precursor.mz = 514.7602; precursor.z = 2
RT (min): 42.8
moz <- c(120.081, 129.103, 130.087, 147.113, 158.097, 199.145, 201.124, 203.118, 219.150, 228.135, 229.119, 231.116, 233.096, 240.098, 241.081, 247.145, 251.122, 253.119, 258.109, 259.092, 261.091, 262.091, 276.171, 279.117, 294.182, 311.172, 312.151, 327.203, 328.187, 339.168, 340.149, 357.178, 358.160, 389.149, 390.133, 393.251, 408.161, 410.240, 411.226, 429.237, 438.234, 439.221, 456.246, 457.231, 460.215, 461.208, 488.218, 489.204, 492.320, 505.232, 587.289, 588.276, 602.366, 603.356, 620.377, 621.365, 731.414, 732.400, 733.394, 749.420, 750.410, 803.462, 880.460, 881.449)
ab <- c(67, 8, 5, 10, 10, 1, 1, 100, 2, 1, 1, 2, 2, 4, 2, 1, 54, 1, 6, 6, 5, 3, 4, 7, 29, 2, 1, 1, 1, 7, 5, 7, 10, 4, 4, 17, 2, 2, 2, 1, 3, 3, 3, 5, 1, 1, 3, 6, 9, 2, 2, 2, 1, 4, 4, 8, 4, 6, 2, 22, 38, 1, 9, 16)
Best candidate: FMEQ[+0.9840]VVFK 90% or FMEQVVFK via the M+1 peak 5%
Mods: deamidation on Q4
Calculated monoisotopic mass: 1027.5049 Da
Bond coverage: 7 of 7
Source protein: Actin-related protein 3B (ACTR3B, Q9P1U1)
Location: 92-99
Precursor neutral mass: 1027.506 Da
Stretches of unproven order: none
Identified fragments for the leading candidate:
* 120.081 = imm F
* 251.122 = a2
* 750.410 = y6
* 294.182 = y2
* 393.251 = y3
* 881.449 = y7
* 147.113 = y1
* 358.160 = int EQ[+0.9840]V
* 492.320 = y4
* 621.365 = y5
* 129.103 = y1-H2O
* 279.117 = b2
* 732.400 = y6-H2O
* 259.092 = int EQ[+0.9840]
* 489.204 = int MEQ[+0.9840]V
* 261.091 = int ME
* 130.087 = y1-NH3
* 340.149 = int EQ[+0.9840]V-H2O
* 457.231 = int EQ[+0.9840]VV
* 276.171 = y2-H2O
* 390.133 = int MEQ[+0.9840]
* 233.096 = int ME-CO
* 219.150 = int VF-CO
* 408.161 = b3
* 241.081 = int EQ[+0.9840]-H2O
* 247.145 = int VF
* 199.145 = int VV
* 229.119 = int Q[+0.9840]V
* 328.187 = int Q[+0.9840]VV
* 201.124 = int Q[+0.9840]V-CO

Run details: Species sampled: Homo sapiens. Cleaved with trypsin. Fragmentation by HCD.